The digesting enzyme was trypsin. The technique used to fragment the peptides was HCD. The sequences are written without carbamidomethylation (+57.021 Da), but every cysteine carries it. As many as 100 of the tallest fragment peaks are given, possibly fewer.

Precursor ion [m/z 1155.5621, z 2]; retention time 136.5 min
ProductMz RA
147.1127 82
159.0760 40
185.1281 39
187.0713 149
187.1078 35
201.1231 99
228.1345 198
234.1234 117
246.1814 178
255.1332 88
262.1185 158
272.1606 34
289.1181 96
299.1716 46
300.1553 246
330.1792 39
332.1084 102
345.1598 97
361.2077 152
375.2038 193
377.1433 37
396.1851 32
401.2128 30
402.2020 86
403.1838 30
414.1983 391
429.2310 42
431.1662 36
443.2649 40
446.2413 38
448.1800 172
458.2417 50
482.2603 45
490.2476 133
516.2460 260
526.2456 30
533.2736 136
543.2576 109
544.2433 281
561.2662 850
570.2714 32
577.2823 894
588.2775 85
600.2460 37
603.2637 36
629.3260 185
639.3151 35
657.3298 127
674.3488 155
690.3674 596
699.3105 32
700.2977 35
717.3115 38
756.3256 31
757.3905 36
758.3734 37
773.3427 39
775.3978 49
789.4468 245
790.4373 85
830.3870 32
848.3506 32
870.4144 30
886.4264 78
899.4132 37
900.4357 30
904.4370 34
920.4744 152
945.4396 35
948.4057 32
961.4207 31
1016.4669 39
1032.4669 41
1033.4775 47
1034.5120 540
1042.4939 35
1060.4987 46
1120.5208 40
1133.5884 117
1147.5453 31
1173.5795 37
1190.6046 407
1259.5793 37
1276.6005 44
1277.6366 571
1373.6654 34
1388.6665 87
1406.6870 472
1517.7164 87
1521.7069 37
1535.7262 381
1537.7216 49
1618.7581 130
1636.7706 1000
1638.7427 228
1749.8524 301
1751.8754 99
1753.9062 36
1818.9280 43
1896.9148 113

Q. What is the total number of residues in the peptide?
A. The peptide is 21 residues long.

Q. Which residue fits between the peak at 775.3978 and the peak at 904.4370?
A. The step is 129.0392; glutamate (E) has residue mass 129.0426 and matches it.

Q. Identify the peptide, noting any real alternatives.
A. DALNFITEESGVNMVISEDVK, probable, 85% / DALNFITEESGVNMVLSEDVK, outside chance, 10%
The sequence fits with Ile and with Leu.

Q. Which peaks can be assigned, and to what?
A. 147.11 = y1; 159.08 = a2; 185.13 = internal AL; 187.07 = b2; 201.12 = internal IS; 228.13 = internal LN; 234.12 = internal NF-CO; 246.18 = y2; 262.12 = internal NF; 272.16 = a3; 299.17 = internal ALN; 300.16 = b3; 332.11 = internal SED; 345.16 = internal VNM; 361.21 = y3; 375.20 = internal LNF; 396.19 = b4-H2O; 414.20 = b4; 429.23 = internal VISE; 446.24 = internal ALNF; 458.24 = internal NMVI; 490.25 = y4; 533.27 = a5; 543.26 = b5-H2O; 544.24 = b5-NH3; 561.27 = b5; 577.28 = y5; 639.32 = y12 2+; 657.33 = b6-NH3; 674.35 = b6; 690.37 = y6; 757.39 = b7-H2O; 758.37 = b7-NH3; 775.40 = b7; 886.43 = b8-H2O; 904.44 = b8; 920.47 = y8; 1016.47 = b9-NH3; 1033.48 = b9; 1034.51 = y9; 1120.52 = b10; 1133.59 = y10; 1173.58 = y11-NH3; 1190.60 = y11; 1259.58 = b12-NH3; 1276.60 = b12; 1277.64 = y12; 1388.67 = y13-H2O; 1406.69 = y13; 1517.72 = y14-H2O; 1521.71 = b14; 1535.73 = y14; 1618.76 = y15-H2O; 1636.77 = y15; 1749.85 = y16; 1896.91 = y17